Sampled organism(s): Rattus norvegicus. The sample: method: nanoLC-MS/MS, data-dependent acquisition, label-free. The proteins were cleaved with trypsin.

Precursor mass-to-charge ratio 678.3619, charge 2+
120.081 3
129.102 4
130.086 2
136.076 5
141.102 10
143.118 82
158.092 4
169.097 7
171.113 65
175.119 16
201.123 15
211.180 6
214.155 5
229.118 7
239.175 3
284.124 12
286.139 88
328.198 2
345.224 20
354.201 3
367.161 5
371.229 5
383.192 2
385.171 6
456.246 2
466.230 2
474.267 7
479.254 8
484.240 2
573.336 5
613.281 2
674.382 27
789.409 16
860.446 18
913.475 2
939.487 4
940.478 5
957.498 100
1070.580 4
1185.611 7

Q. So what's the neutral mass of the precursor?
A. 1354.709 Da; that is (m/z − 1.00728) times 2.

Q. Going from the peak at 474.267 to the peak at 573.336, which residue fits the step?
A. The gap is 99.069, which matches valine (V), residue mass 99.068.

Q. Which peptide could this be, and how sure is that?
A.
- GIDLPADTVEGLR (confidence 99%)

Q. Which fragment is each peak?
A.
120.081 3 ?
129.102 4 ?
130.086 2 ?
136.076 5 ?
141.102 10 internal-PA-CO
143.118 82 a2
158.092 4 y1-NH3
169.097 7 internal-PA
171.113 65 b2
175.119 16 y1
201.123 15 internal-TV
211.180 6 ?
214.155 5 ?
229.118 7 internal-ID
239.175 3 ?
284.124 12 internal-PAD
286.139 88 b3
328.198 2 y3-NH3
345.224 20 y3
354.201 3 ?
367.161 5 ?
371.229 5 ?
383.192 2 ?
385.171 6 internal-PADT
456.246 2 ?
466.230 2 ?
474.267 7 y4
479.254 8 y9²⁺
484.240 2 internal-PADTV
573.336 5 y5
613.281 2 internal-PADTVE
674.382 27 y6
789.409 16 y7
860.446 18 y8
913.475 2 ?
939.487 4 y9-H2O
940.478 5 y9-NH3
957.498 100 y9
1070.580 4 y10
1185.611 7 y11

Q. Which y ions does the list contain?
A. y1, y3, y4, y5, y6, y7, y8, y9, y10 and y11.

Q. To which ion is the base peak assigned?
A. At m/z 957.498: y9, corresponding to the last 9 residues (PADTVEGLR), charge 1+.